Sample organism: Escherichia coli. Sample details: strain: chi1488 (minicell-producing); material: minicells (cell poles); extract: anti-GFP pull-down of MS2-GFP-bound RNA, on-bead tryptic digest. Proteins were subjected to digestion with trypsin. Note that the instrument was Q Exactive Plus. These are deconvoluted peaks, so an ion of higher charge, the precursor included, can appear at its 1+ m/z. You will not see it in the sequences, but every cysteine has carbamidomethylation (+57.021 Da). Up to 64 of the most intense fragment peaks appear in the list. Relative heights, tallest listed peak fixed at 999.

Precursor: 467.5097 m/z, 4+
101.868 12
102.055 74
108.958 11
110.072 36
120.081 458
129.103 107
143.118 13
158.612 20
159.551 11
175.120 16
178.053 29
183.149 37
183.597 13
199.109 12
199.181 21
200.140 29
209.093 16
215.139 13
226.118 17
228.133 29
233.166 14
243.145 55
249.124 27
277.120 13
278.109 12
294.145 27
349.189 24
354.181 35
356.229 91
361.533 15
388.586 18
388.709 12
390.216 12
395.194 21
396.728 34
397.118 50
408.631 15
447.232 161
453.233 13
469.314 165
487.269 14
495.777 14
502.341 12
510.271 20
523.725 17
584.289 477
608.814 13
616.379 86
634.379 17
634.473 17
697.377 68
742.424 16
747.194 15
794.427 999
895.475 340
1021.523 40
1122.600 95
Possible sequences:
1. NKILFENLTPLHANSR, 99%
Chemical formula: C83H135N25O24; Error: -0.8 ppm; Cleavages seen: 11 of 15; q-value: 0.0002; Protein match: Transcription termination factor Rho (rho, P0AG32); Location: 129-144; Protein's organism: Escherichia coli
Fragment annotation:
mz,ion
175.120,y1
447.232,y4
584.289,y5
697.377,y6
349.189,y6++
794.427,y7
895.475,y8
1122.600,y10
243.145,b2
356.229,b3
469.314,b4
616.379,b5
388.709,y7-H2O++
495.777,y9-H2O++
226.118,b2-NH3
199.109,TP internal
200.140,NL-CO internal
215.139,LT internal
228.133,NL internal
249.124,FE-CO internal
277.120,FE internal
502.341,KILF internal
102.055,imm(E)
110.072,imm(H)
120.081,imm(F)